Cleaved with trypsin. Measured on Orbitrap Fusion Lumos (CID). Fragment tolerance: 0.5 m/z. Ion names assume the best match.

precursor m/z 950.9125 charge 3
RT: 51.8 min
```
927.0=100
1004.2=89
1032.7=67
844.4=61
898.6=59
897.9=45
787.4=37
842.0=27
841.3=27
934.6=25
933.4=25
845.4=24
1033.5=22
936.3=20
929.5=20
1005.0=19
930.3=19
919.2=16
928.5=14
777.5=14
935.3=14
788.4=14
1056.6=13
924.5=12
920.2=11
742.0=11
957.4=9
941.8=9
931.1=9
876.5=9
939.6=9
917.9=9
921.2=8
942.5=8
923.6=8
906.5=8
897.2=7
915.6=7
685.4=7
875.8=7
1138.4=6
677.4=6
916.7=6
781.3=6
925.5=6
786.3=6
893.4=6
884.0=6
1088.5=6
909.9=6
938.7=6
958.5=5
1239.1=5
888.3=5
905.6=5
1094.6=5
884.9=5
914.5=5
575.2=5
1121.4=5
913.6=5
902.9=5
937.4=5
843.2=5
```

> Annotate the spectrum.
y3 575.2
y5 787.4
y6 844.4
y7 957.4
b10²⁺ 777.5
b11²⁺ 841.3
b14²⁺ 1004.2
b15²⁺ 1032.7
y15²⁺ or b12²⁺ 897.9
y8 or b5 1056.6
y5 isotope 788.4
y6 isotope 845.4
y7 isotope 958.5

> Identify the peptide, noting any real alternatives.
(+229.16)-LVK(+229.16)PC(+57.02)ALEIAQIVLGPDAQK(+229.16), high

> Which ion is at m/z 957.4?
m/z 957.4, ion y7, the last 7 residues (LGPDAQK), charge 1+.

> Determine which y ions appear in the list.
y3, y5, y6 and y7.

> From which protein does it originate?
Protein FAM200C (FAM200C, Q8IZ13), residues 115 to 134.

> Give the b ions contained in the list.
b10, b11, b14 and b15.